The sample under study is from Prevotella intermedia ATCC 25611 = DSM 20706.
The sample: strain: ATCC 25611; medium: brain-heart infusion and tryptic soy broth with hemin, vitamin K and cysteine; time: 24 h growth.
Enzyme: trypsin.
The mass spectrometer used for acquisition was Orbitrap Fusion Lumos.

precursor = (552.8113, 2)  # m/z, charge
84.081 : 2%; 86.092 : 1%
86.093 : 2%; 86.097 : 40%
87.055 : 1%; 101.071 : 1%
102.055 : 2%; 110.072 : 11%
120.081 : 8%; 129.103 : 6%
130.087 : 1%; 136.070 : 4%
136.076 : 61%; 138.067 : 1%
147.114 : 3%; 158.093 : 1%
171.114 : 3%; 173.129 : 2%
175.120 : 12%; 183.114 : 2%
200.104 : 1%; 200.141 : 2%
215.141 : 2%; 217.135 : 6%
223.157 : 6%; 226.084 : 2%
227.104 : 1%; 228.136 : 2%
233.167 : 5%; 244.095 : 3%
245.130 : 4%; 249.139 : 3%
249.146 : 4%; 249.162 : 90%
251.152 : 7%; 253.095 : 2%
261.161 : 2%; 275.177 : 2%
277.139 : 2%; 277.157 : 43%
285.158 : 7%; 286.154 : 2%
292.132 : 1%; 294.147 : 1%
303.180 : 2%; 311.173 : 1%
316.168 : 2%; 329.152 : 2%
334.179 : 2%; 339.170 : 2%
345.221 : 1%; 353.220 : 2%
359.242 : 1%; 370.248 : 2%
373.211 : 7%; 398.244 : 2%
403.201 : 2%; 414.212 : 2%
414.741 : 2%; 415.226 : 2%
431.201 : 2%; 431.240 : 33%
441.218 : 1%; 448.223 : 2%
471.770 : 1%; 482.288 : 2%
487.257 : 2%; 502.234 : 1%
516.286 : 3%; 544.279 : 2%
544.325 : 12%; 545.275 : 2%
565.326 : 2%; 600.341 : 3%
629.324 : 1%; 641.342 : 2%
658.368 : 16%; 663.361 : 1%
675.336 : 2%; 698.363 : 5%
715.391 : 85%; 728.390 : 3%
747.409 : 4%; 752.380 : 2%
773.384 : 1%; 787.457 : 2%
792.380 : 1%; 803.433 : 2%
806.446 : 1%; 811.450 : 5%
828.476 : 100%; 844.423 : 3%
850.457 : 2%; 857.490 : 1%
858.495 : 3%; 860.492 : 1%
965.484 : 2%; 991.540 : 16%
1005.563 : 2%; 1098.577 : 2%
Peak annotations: 175.120 (y1), 303.180 (y2), 431.240 (y4), 544.325 (y5), 658.368 (y6), 715.391 (y7), 828.476 (y8), 414.741 (y8++), 991.540 (y9), 277.157 (b2), 158.093 (y1-NH3), 286.154 (y2-NH3), 414.212 (y4-NH3), 641.342 (y6-NH3), 698.363 (y7-NH3), 811.450 (y8-NH3), 544.279 (b5-NH3), 249.162 (a2), 171.114 (int. LG), 200.104 (int. AQ), 200.141 (int. NL-CO), 228.136 (int. NL), 285.158 (int. LGN), 334.179 (int. YLG), 398.244 (int. LGNL), 448.223 (int. YLGN), 86.097 (imm L/I), 87.055 (imm N), 101.071 (imm Q), 136.076 (imm Y)
Call: LYLGNLGAQR, probability 0.99
Calculated monoisotopic mass: 1103.6087 Da
Share of listed intensity explained: 75%
Organism: Prevotella intermedia
Order not fixed by the main ion series: G7-A8
Another precursor seems to contribute: ENLFINPEK, charge 2, m/z 552.29; its peaks: 147.114 (y1), 244.095 (b2), 373.211 (y3), 487.257 (y4), 600.341 (y5), 747.409 (y6), 860.492 (y7)